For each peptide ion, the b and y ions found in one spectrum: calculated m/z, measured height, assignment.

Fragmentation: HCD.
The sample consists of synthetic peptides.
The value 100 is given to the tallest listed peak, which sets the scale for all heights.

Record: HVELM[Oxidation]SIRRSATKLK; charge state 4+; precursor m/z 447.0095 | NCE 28
147.113 ... 71 [y1]
237.135 ... 51 [b2]
240.134 ... 8 [b4^2+]
260.197 ... 10 [y2]
313.652 ... 3 [b5^2+]
358.237 ... 3 [y9^3+]
366.177 ... 13 [b3]
380.210 ... 8 [b9^3+]
436.259 ... 10 [y11^3+]
473.954 ... 11 [y12^3+]
479.261 ... 20 [b4]
509.280 ... 49 [b13^3+]
516.968 ... 87 [y13^3+]
546.975 ... 68 [b14^3+]
549.991 ... 100 [y14^3+]
560.377 ... 3 [y5]
710.427 ... 8 [y12^2+]
763.417 ... 8 [b13^2+]

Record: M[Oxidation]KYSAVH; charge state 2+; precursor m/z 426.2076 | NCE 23
156.077 ... 100 [y1]
255.145 ... 13 [y2]
276.138 ... 14 [b2]
413.214 ... 12 [y4]
439.201 ... 10 [b3]
576.278 ... 64 [y5]
597.270 ... 15 [b5]
696.339 ... 26 [b6]

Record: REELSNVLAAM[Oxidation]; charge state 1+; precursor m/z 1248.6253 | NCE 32
286.151 ... 11 [b2]
415.194 ... 40 [b3]
528.278 ... 14 [b4]
729.353 ... 17 [b6]
828.421 ... 16 [b7]
941.505 ... 20 [b8]
1012.542 ... 27 [b9]
1083.579 ... 100 [b10]

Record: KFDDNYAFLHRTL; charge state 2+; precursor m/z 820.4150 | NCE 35
132.102 ... 1 [y1]
233.150 ... 3 [y2]
276.171 ... 25 [b2]
389.251 ... 58 [y3]
391.198 ... 40 [b3]
393.735 ... 1 [y6^2+]
429.253 ... 2 [y7^2+]
506.225 ... 36 [b4]
510.785 ... 2 [y8^2+]
526.310 ... 89 [y4]
567.806 ... 3 [y9^2+]
620.267 ... 5 [b5]
626.293 ... 1 [b10^2+]
639.394 ... 60 [y5]
682.833 ... 6 [y11^2+]
704.344 ... 7 [b11^2+]
754.868 ... 3 [b12^2+]
756.367 ... 9 [y12^2+]
783.331 ... 6 [b6]
786.462 ... 71 [y6]
854.368 ... 7 [b7]
857.499 ... 100 [y7]
1001.436 ... 7 [b8]
1020.562 ... 46 [y8]
1114.520 ... 5 [b9]
1134.605 ... 56 [y9]
1249.632 ... 28 [y10]
1251.579 ... 8 [b10]
1364.659 ... 29 [y11]
1511.728 ... 4 [y12]

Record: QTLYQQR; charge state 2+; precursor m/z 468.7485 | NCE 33
175.119 ... 30 [y1]
230.114 ... 19 [b2]
303.178 ... 34 [y2]
431.236 ... 74 [y3]
594.299 ... 100 [y4]
707.383 ... 77 [y5]
808.431 ... 20 [y6]

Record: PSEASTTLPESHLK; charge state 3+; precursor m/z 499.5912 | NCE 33
147.113 ... 7 [y1]
185.092 ... 6 [b2]
260.197 ... 4 [y2]
314.135 ... 10 [b3]
355.695 ... 59 [y6^2+]
385.172 ... 18 [b4]
397.256 ... 5 [y3]
412.237 ... 2 [y7^2+]
472.204 ... 10 [b5]
484.288 ... 15 [y4]
573.251 ... 3 [b6]
592.320 ... 1 [y11^2+]
613.330 ... 11 [y5]
674.299 ... 7 [b7]
700.357 ... 1 [y13^2+]
710.383 ... 100 [y6]
787.383 ... 1 [b8]
823.467 ... 5 [y7]
924.515 ... 1 [y8]

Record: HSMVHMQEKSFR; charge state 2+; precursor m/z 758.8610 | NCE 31
175.119 ... 17 [y1]
225.098 ... 64 [b2]
322.187 ... 5 [y2]
356.139 ... 31 [b3]
409.219 ... 11 [y3]
455.207 ... 46 [b4]
531.761 ... 26 [y8^2+]
537.314 ... 19 [y4]
581.295 ... 6 [y9^2+]
592.266 ... 20 [b5]
598.271 ... 3 [b10^2+]
646.816 ... 24 [y10^2+]
666.357 ... 12 [y5]
690.332 ... 64 [y11^2+]
723.307 ... 8 [b6]
794.416 ... 30 [y6]
851.365 ... 3 [b7]
925.456 ... 54 [y7]
980.408 ... 6 [b8]
1062.515 ... 100 [y8]
1108.503 ... 3 [b9]
1161.583 ... 40 [y9]
1292.624 ... 42 [y10]
1342.603 ... 4 [b11]
1379.656 ... 30 [y11]

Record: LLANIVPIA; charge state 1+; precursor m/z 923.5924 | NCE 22
203.139 ... 1 [y2]
227.175 ... 1 [b2]
298.213 ... 1 [b3]
300.192 ... 11 [y3]
399.260 ... 10 [y4]
412.255 ... 6 [b4]
512.344 ... 1 [y5]
525.340 ... 21 [b5]
624.408 ... 100 [b6]
626.387 ... 1 [y6]
697.424 ... 1 [y7]
721.461 ... 2 [b7]
834.545 ... 6 [b8]

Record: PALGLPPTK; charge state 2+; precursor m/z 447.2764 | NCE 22
147.113 ... 6 [y1]
169.097 ... 72 [b2]
248.160 ... 2 [y2]
282.181 ... 26 [b3]
339.203 ... 13 [b4]
345.213 ... 4 [y3]
363.231 ... 3 [y7^2+]
398.750 ... 2 [y8^2+]
442.266 ... 65 [y4]
452.287 ... 27 [b5]
549.340 ... 3 [b6]
555.350 ... 7 [y5]
612.372 ... 56 [y6]
646.392 ... 1 [b7]
725.456 ... 100 [y7]
747.440 ... 5 [b8]
796.493 ... 40 [y8]